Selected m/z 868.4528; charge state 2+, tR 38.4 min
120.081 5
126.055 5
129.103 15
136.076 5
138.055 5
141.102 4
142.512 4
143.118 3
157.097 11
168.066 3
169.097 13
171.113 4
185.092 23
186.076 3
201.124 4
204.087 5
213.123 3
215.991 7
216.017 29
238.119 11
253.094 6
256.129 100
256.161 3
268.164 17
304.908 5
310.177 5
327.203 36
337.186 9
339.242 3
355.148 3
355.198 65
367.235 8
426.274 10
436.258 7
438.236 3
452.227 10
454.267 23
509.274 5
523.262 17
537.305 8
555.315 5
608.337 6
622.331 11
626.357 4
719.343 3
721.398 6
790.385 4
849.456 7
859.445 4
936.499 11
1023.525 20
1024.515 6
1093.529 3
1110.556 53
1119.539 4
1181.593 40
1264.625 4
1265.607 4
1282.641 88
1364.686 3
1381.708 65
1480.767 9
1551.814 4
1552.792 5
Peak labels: {"452.227": "y3 +RNY", "523.262": "y4 +A", "622.331": "y5 +V", "721.398": "y6 +V", "849.456": "y7 +Q", "936.499": "y8 +S", "1023.525": "y9 +S", "1110.556": "y10 +S", "1181.593": "y11 +A", "1282.641": "y12 +T", "1381.708": "y13 +V", "1480.767": "y14 +V", "1551.814": "y15 +A", "185.092": "b2 +SP", "256.129": "b3 +A", "355.198": "b4 +V", "454.267": "b5 +V", "555.315": "b6 +T", "626.357": "b7 +A", "1093.529": "y10-NH3", "1264.625": "y12-H2O", "1265.607": "y12-NH3", "1364.686": "y13-NH3", "238.119": "b3-H2O", "337.186": "b4-H2O", "436.258": "b5-H2O", "537.305": "b6-H2O", "608.337": "b7-H2O", "157.097": "a2", "327.203": "a4", "426.274": "a5", "859.445": "p-H2O^2", "141.102": "PA-CO internal", "143.118": "AV-CO internal", "169.097": "PA internal", "171.113": "AV internal", "201.124": "VT internal", "268.164": "PAV internal", "367.235": "PAVV internal", "136.076": "imm(Y)"}
Suggested sequence: SPAVVTASSSQVVARNY (confidence 0.99)
PTMs: none
Error: +0.6 ppm
Bond coverage: 13 of 16
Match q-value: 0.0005
From protein: Cuticle protein 16.5 (HERILL_LOCUS5714, A0A7R8YRH0)
Organism: Hermetia illucens
Measured neutral mass: 1734.891 Da
Residues whose order the peaks leave open: S1-P2, R15-Y17

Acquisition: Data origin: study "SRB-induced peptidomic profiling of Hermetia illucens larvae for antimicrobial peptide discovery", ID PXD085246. This sample is of Hermetia illucens origin. The sample: material: whole larvae; time: fifth-instar larvae, 24 h after challenge; treatment: untreated control; extract: 8 M urea lysate, ultrafiltration filtrate (peptides). Digestion: none; peptides measured without protease treatment. Precursors were fragmented using HCD; instrument: Q Exactive HF-X.